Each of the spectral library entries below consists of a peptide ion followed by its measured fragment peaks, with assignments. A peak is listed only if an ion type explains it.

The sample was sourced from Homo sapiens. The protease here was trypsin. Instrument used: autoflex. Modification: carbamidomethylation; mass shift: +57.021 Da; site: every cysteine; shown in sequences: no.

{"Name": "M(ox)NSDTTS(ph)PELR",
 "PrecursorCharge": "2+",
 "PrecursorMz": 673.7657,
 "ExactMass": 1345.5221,
 "peak_list": [[1085.45,56,"y9"],[1067.44,14,"y9-18"],[998.42,53,"y8"],[987.47,29,"y9-98"],[900.44,25,"y8-98"],[883.39,57,"y7"],[785.41,18,"y7-98"],[782.34,51,"y6"],[735.26,13,"b7-98"],[684.37,40,"y6-98"],[681.29,66,"y5"],[665.25,100,"parent-17^2+"],[664.76,55,"parent-18^2+"],[648.23,15,"b6-18"],[641.77,53,"parent-64^2+"],[624.78,34,"parent-98^2+"],[583.32,25,"y5-98"],[565.19,24,"b5"],[548.17,12,"b5-17"],[547.18,14,"b5-18"],[514.30,95,"y4"],[464.14,23,"b4"],[349.12,21,"b3"],[262.09,11,"b2"]]}
How sure: high, 99%